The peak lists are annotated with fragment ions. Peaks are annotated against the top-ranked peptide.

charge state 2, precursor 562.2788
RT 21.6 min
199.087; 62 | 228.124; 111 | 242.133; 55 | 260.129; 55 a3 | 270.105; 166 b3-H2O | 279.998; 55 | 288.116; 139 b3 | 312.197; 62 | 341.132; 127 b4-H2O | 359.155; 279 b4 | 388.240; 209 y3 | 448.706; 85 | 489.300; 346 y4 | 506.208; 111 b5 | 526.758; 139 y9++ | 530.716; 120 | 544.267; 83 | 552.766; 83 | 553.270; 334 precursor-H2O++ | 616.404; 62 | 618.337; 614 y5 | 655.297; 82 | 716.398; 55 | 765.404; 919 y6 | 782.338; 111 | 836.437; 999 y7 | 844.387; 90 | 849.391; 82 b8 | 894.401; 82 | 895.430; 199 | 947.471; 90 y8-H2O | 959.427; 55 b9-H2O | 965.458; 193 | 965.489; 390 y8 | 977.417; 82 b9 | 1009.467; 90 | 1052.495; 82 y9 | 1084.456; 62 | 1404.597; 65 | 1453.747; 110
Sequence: ASEAFETLQK (99%)
PTMs: none
Formula: C49H78N12O18
Precursor error: -11.3 ppm
Cleavages seen: 9 of 9
Species: Camelus dromedarius
Residues whose order the peaks leave open: none

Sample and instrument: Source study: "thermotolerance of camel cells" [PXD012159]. Organism: Camelus dromedarius. Sample conditions: material: cells. Enzyme used for proteolysis: trypsin. Measured on TripleTOF 5600.